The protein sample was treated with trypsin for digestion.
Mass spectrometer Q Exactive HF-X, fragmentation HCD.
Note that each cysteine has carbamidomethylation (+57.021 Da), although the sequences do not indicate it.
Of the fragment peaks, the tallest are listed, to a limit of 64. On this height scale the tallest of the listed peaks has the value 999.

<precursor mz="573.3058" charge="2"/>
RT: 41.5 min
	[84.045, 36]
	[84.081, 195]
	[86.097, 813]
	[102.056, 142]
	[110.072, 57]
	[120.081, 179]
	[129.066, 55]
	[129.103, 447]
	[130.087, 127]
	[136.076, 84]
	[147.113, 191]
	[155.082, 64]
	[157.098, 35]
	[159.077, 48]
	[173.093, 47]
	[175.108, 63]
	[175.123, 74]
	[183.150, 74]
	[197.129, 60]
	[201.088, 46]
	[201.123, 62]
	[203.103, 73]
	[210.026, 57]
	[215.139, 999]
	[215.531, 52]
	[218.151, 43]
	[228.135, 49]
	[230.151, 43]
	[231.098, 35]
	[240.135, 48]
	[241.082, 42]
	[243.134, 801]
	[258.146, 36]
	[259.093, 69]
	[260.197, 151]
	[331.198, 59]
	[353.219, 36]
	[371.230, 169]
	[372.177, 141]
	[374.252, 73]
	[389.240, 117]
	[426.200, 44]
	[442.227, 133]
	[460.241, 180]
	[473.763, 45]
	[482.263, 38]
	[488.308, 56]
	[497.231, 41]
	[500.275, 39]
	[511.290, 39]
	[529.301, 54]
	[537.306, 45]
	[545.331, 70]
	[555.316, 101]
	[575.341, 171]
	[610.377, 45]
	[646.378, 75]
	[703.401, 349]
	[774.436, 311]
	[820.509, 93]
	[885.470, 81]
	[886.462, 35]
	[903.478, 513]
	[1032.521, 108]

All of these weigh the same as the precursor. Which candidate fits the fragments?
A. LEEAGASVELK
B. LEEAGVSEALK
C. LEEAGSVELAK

LEEAGASVELK, labeled A. How many b and y ions does each candidate match? 12 for A, 9 for B and 9 for C.

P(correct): 0.99
Ions assigned: {"84.045": "imm. E-H2O", "84.081": "imm. K-NH3", "86.097": "imm. L/I", "102.056": "imm. E", "129.066": "int AG", "129.103": "y1-H2O", "130.087": "y1-NH3", "147.113": "y1", "159.077": "int AS", "173.093": "int EA-CO", "201.088": "int EA", "215.139": "a2", "231.098": "int EE-CO", "240.135": "int ASV-H2O", "241.082": "int EE-H2O", "243.134": "b2", "258.146": "int ASV", "259.093": "int EE", "260.197": "y2", "371.230": "y3-H2O", "372.177": "b3", "389.240": "y3", "488.308": "y4", "575.341": "y5", "646.378": "y6", "703.401": "y7", "774.436": "y8", "885.470": "y9-H2O", "903.478": "y9", "1032.521": "y10"}